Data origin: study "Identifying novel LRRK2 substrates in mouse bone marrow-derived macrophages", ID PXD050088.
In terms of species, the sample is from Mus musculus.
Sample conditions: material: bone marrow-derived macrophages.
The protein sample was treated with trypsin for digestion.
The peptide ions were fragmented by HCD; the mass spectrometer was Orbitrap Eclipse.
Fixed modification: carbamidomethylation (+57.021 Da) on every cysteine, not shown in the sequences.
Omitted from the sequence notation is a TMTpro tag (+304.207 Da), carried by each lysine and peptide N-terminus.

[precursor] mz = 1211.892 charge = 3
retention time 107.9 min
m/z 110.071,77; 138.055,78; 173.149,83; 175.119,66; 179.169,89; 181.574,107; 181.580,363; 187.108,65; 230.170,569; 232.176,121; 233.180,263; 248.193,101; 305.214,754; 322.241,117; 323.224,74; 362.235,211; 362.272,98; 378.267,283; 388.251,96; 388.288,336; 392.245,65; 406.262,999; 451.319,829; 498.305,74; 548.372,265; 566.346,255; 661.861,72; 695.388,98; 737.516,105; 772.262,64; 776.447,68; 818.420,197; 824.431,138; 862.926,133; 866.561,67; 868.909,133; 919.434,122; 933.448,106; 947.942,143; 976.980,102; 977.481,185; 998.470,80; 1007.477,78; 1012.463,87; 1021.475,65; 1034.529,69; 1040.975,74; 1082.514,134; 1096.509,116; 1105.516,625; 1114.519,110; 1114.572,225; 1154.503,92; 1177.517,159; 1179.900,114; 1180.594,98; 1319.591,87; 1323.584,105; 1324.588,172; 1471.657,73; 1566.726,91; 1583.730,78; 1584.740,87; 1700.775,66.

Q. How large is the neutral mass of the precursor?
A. With 1.00728 as the proton mass, (m/z − 1.00728) × 3 = 3632.654 Da.

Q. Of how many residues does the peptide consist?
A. Its length is 23 residues.

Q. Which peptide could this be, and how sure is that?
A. TPAEDDEDKDIDLFGS[+79.9663]DEEEEDK (99%)

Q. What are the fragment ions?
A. whole tag (305.214), a1 (378.267), b1 (406.262), y1 (451.319), y2 (566.346), y3 (695.388), internal-DKDI (776.447), b5 (818.420), y4 (824.431), b10^2 (862.926), b6 (933.448), b12^2 (976.980), b12^2 isotope (977.481), y6 (1082.514), b8 (1177.517), y9-H3PO4 (1323.584), y11-H3PO4 (1583.730), y11-H3PO4 isotope (1584.740)

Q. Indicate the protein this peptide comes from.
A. Elongation factor 1-delta (Eef1d, P57776), residues 147 to 169.